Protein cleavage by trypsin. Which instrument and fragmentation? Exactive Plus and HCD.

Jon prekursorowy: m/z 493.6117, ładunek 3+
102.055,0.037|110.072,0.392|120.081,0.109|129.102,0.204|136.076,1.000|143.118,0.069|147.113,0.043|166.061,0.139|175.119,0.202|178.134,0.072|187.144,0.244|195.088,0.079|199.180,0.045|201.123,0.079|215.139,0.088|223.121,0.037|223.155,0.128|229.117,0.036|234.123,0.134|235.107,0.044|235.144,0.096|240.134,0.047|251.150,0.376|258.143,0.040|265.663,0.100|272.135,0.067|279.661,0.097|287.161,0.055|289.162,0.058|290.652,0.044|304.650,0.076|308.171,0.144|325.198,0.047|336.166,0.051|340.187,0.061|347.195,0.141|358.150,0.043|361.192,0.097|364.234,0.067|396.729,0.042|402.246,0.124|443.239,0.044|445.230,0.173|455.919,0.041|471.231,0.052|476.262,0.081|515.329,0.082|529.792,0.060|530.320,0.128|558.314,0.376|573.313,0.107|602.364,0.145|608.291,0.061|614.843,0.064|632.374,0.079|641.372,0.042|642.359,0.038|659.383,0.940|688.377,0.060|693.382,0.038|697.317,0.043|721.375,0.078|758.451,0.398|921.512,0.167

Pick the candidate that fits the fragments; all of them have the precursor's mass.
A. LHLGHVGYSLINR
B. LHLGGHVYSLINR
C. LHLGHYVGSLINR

LHLGHYVGSLINR, candidate C. b and y ions matched: 12 for A, 10 for B and 16 for C.

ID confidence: near certain
Marked peaks: Y immonium 136.076, y6 659.383, y7 758.451, H immonium 110.072, b2 251.150, b5 558.314, y1 175.119, internal HLGH 445.230, y8 921.512, y5 602.364, internal HLG 308.171, a2 223.155, a5 530.320, y3 402.246, b5^2 279.661, b6^2 361.192, y4 515.329, internal GH 195.088, internal SL 201.123, b6 721.375, b3 364.234, y2-17 272.135, y11^2 614.843, y9^2 529.792, y2 289.162, internal GSL-18 240.134, internal GHY 358.150, y6-18 641.372, y12^3 455.919, internal GSL 258.143, y6-17 642.359, a6 693.382